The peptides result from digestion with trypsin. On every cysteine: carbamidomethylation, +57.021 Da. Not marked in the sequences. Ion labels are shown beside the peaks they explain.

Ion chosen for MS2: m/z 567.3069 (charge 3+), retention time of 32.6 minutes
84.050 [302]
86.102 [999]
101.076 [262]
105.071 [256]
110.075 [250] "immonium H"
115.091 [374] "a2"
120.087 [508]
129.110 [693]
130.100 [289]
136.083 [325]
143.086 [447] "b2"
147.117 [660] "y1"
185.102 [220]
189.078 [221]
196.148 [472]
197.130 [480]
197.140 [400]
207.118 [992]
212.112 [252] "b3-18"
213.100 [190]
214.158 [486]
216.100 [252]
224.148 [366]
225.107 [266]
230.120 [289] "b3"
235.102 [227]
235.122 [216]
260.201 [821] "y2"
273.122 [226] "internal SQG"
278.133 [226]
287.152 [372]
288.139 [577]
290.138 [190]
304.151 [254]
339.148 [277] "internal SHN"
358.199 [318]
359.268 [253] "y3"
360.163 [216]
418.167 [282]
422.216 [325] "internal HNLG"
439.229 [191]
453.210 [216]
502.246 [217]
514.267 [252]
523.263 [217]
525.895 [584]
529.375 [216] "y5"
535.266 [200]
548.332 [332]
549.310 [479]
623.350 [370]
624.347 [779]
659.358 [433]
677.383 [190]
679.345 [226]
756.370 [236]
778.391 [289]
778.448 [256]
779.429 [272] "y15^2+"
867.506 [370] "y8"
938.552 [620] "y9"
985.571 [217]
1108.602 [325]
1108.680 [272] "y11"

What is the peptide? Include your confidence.
AASFSQGIASHNLGVIK
Confidence: 99%

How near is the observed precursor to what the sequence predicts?
Calculation gives m/z 567.3090, hence an error of -3.8 ppm.

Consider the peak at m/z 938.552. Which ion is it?
Peak m/z 938.552 -> y9: the last 9 residues (ASHNLGVIK), charge 1+.

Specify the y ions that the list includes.
y1, y2, y3, y5, y8, y9, y11 and y15.

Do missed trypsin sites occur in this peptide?
No, none.